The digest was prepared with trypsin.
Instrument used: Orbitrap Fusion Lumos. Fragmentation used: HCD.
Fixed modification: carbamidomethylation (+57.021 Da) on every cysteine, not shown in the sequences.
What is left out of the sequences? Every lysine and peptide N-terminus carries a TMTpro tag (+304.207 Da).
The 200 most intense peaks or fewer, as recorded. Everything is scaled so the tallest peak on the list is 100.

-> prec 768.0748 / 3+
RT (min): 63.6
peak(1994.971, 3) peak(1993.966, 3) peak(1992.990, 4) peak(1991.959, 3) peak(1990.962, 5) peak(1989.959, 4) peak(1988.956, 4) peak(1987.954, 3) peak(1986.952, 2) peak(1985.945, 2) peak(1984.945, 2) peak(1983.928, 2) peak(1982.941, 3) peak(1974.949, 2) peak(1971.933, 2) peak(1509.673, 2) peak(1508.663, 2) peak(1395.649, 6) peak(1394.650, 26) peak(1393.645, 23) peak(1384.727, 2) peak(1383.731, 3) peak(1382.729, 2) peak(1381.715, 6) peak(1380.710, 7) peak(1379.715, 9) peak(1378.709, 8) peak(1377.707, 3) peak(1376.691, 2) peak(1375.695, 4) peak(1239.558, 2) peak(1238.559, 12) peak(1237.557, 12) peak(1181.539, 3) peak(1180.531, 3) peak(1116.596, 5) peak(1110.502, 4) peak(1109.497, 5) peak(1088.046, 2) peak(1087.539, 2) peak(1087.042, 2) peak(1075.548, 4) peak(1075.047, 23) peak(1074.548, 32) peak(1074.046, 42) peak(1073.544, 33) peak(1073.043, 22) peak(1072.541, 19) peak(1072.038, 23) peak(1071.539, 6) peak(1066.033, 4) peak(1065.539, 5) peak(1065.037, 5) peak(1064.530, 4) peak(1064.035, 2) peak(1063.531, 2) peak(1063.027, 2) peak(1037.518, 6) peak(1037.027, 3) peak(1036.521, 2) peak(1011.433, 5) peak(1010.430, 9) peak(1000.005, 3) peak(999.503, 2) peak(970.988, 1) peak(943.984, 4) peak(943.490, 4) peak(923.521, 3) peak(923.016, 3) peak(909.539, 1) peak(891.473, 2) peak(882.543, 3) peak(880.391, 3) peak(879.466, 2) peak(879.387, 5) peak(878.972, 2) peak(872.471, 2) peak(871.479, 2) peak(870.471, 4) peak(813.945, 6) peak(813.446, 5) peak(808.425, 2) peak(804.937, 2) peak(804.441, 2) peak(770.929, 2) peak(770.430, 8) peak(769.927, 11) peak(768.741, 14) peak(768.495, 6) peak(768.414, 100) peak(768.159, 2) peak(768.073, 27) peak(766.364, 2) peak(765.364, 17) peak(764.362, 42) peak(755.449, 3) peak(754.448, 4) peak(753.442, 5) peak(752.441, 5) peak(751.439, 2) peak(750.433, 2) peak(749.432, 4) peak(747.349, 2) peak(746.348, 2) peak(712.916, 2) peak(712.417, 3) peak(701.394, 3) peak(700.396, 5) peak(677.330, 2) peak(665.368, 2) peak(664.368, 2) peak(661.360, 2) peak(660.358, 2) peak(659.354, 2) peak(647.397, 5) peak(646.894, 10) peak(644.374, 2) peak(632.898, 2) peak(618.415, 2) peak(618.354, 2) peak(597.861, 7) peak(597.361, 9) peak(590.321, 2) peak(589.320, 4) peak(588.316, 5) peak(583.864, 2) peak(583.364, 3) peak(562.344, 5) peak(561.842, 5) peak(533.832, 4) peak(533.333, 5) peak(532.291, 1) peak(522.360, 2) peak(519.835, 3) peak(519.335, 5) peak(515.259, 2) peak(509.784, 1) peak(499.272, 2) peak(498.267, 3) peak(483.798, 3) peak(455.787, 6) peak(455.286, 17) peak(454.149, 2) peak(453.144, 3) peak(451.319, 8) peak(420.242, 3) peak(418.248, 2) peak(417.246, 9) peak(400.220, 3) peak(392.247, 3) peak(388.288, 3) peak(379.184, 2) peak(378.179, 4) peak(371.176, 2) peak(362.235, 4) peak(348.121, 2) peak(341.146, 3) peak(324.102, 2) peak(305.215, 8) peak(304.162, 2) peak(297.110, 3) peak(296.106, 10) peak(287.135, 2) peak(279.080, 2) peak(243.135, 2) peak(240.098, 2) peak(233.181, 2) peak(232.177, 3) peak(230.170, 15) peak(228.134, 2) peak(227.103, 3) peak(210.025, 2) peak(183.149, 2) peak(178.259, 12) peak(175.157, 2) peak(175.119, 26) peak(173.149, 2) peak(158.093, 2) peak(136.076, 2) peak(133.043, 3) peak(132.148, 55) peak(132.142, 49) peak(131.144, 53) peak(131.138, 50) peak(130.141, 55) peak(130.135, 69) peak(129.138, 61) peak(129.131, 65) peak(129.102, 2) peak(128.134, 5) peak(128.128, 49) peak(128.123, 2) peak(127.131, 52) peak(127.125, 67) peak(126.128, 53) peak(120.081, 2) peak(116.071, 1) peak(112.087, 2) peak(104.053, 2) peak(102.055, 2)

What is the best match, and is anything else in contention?
GKDGVGAVMDSMELER
Estimated probability: 99%

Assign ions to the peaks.
y1 +R (175.119); y2 +E (304.162); y3 +L (417.246); y5 +ME (677.330); y6 +S (764.362); y7 +D (879.387); y8 +M (1010.430); y9 +V (1109.497); y10 +A (1180.531); y11 +G (1237.557); y13 +GV (1393.645); y14 +D (1508.663); y15++ +K (970.988); b1 +G (362.235); b3++ +KD (455.286); b4++ +G (483.798); b5++ +V (533.333); b6++ +G (561.842); b7++ +A (597.361); b8++ +V (646.894); b9++ +M (712.417); b10++ +D (769.927); b11++ +S (813.446); b12++ +M (878.972); b13++ +E (943.490); y1-NH3 (158.093); y2-NH3 (287.135); y3-NH3 (400.220); y6-H2O (746.348); b11-H2O++ (804.441); p+++ (768.073); int VGA (228.134); int EL (243.135); int SME (348.121); imm. E (102.055); imm. M (104.053); imm. R-NH3 (112.087); tag ion (305.215); reporter ion (126.128); reporter ion (127.125); reporter ion (127.131); reporter ion (128.123); reporter ion (128.128); reporter ion (128.134); reporter ion (129.131); reporter ion (129.138); reporter ion (130.135); reporter ion (130.141); reporter ion (131.138); reporter ion (131.144); reporter ion (132.142); reporter ion (132.148); y3 isotope (418.248); b3++ isotope (455.787); b5++ isotope (533.832); b6++ isotope (562.344); b7++ isotope (597.861); b8++ isotope (647.397); b9++ isotope (712.916); y6 isotope (765.364); y6 2nd isotope (766.364); b10++ isotope (770.430); b10++ 2nd isotope (770.929); b11-H2O++ isotope (804.937); b11++ isotope (813.945); b12++ isotope (879.466); y7 isotope (880.391); b13++ isotope (943.984); y8 isotope (1011.433); y9 isotope (1110.502); y10 isotope (1181.539); y11 isotope (1238.559); y11 2nd isotope (1239.558); y13 isotope (1394.650); y13 2nd isotope (1395.649); y14 isotope (1509.673)

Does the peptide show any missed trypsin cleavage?
The count is 1, after K2.

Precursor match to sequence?
m/z (calc) = 768.0724; error = +3.1 ppm.